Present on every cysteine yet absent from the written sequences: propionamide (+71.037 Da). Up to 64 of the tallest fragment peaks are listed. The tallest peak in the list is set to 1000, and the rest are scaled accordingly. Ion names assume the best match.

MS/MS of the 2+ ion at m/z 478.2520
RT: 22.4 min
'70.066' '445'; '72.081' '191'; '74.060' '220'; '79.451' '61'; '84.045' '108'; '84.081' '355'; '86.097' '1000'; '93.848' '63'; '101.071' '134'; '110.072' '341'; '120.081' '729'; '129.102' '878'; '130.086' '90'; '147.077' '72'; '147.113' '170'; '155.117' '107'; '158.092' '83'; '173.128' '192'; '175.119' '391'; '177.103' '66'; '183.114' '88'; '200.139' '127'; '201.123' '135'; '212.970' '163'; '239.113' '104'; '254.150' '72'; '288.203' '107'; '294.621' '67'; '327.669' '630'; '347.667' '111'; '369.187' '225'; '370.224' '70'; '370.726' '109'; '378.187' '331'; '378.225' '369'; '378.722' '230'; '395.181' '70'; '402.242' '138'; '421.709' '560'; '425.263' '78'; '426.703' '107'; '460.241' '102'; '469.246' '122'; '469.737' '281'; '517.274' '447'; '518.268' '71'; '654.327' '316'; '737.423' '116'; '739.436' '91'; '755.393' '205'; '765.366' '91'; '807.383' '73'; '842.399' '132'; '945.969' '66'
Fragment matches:
y1 +R 175.119
y2 +I 288.203
y3 +N 402.242
y4 +D 517.274
y5 +H 654.327
y5++ 327.669
y6++ +T 378.187
y7 +S 842.399
y7++ 421.709
b2 +LS 201.123
y1-NH3 158.092
y6-H2O++ 369.187
b2-H2O 183.114
a2 173.128
p-H2O++ 469.246
p-NH3++ 469.737
TH internal 239.113
imm. T 74.060
imm. L/I 86.097
imm. H 110.072
Putative peptide: LSTHDNIR
Confidence: almost certain
Could also be: none in contention
Modified residues: none
Elemental formula: C39H66N14O14
Calculated mass: 954.4883 Da
Precursor error: +1.2 ppm
Share of listed intensity explained: 50%
Cleavages seen: 7 of 7
Protein: Malonate--CoA ligase ACSF3, mitochondrial (ACSF3, Q58DN7)
Location: 214-221
Organism: Bos taurus

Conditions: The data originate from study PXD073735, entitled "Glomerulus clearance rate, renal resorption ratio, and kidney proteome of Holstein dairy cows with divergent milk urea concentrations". Sample origin: Bos taurus. The protease here was trypsin. Mass spectrometer: Q Exactive HF.